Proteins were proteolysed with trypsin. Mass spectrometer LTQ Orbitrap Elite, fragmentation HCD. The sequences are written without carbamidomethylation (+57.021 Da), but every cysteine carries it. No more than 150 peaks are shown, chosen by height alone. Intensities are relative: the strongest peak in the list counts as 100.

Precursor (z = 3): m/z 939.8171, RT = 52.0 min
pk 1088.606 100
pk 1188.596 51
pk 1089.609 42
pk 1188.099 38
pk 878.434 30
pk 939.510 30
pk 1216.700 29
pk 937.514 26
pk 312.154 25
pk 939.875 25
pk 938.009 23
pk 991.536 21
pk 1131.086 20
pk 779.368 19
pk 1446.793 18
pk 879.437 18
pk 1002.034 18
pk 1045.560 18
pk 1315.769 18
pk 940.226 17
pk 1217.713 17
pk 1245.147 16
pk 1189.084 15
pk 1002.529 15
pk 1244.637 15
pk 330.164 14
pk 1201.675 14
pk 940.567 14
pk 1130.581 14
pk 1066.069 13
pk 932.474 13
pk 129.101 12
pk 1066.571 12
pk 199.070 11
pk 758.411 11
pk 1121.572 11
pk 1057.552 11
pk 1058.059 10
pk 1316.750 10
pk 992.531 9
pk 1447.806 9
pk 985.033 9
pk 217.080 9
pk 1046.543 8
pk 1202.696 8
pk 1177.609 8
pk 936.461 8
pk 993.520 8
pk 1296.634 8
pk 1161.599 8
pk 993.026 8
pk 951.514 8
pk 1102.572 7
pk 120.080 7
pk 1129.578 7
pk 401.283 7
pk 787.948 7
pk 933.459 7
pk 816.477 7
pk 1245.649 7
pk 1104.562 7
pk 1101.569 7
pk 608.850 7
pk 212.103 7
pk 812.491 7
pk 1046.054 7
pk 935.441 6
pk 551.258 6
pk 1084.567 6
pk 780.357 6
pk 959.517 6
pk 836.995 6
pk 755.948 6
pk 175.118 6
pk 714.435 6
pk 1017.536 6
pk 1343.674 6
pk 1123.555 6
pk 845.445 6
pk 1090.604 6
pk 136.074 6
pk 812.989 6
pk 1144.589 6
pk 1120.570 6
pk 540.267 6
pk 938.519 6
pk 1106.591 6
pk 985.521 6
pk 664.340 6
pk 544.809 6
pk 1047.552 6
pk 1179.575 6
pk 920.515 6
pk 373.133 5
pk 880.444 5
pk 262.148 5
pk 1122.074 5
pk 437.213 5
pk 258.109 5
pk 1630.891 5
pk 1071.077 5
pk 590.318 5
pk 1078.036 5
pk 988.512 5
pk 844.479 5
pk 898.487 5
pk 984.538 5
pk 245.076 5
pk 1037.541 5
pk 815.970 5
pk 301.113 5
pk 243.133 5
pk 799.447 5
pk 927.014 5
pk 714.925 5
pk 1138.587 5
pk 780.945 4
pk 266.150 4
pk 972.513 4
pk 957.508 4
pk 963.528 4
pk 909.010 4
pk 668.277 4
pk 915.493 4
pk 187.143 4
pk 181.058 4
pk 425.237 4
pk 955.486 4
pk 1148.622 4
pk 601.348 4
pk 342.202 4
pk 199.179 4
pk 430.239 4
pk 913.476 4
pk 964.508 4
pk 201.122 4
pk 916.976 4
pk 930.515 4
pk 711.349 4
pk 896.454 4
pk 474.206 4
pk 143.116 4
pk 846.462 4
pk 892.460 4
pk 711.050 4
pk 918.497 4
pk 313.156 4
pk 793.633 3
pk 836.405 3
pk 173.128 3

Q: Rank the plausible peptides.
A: ESLLDEQEGADALMVKPAGAYLDIIR (prob. 0.99)

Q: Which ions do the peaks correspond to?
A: 175.118 is y1; 401.283 is y3; 920.515 is y8; 991.536 is y9; 1088.606 is y10; 544.809 is y10^2; 1216.700 is y11; 608.850 is y11^2; 1315.769 is y12; 1446.793 is y13; 815.970 is y15^2; 909.010 is y17^2; 937.514 is y18^2; 1002.034 is y19^2; 1066.069 is y20^2; 1130.581 is y21^2; 1188.099 is y22^2; 1244.637 is y23^2; 217.080 is b2; 330.164 is b3; 846.462 is y7-17; 1057.552 is y20-17^2; 1121.572 is y21-18^2; 1179.575 is y22-17^2; 199.070 is b2-18; 312.154 is b3-18; 425.237 is b4-18; 540.267 is b5-18; 173.128 is SL-28 internal; 201.122 is SL internal; 245.076 is DE internal; 258.109 is EQ internal; 342.202 is LLD internal; 373.133 is DEQ internal; 136.074 is immonium Y; 313.156 is b3-18 M+1; 816.477 is y15^2 M+1; 938.009 is y18^2 M+1; 938.519 is y18^2 M+2; 992.531 is y9 M+1; 1002.529 is y19^2 M+1; 1058.059 is y20-17^2 M+1; 1066.571 is y20^2 M+1; 1089.609 is y10 M+1; 1090.604 is y10 M+2; 1122.074 is y21-18^2 M+1; 1131.086 is y21^2 M+1; 1188.596 is y22^2 M+1; 1217.713 is y11 M+1; 1245.147 is y23^2 M+1; 1245.649 is y23^2 M+2; 1447.806 is y13 M+1